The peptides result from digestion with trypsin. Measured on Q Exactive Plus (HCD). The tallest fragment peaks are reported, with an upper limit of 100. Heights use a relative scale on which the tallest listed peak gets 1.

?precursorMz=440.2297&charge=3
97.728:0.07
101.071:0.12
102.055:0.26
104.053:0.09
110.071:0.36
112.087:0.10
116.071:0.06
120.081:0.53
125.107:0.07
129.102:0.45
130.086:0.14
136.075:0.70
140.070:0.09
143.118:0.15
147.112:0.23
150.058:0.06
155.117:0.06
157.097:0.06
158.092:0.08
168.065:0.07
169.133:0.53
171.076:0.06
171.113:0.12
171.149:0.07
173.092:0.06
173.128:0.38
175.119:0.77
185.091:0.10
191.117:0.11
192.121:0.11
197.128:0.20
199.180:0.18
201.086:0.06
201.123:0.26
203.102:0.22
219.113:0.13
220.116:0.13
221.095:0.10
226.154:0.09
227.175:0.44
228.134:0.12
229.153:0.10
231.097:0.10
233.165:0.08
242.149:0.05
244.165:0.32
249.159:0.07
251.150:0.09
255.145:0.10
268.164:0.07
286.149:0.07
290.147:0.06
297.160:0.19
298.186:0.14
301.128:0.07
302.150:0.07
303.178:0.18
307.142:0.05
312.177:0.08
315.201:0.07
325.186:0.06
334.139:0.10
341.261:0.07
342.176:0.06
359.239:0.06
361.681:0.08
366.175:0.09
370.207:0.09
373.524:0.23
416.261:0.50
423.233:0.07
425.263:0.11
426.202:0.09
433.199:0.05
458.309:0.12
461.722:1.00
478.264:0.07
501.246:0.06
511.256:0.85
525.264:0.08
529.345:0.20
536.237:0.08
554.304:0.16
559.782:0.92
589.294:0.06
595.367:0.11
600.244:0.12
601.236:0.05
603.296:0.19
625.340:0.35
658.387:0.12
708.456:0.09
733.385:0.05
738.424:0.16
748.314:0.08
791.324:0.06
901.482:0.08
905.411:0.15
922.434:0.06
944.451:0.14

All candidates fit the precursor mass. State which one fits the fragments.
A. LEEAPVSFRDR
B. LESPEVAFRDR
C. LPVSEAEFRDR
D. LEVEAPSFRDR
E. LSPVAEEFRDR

E
b and y ions matched to peaks: 4 for A, 4 for B, 7 for C, 4 for D and 11 for E.

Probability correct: 99%
Peak labels:
m/z 102.055: imm(E)
m/z 112.087: imm(R-NH3)
m/z 120.081: imm(F)
m/z 158.092: y1-NH3
m/z 173.128: a2
m/z 175.119: y1
m/z 201.123: b2
m/z 268.164: internal-PVA
m/z 290.147: y2
m/z 297.160: y4^2+
m/z 361.681: y5^2+
m/z 373.524: y9^3+
m/z 426.202: y6^2+
m/z 461.722: y7^2+
m/z 511.256: y8^2+
m/z 559.782: y9^2+
m/z 603.296: y10^2+
m/z 905.411: y7-NH3
m/z 922.434: y7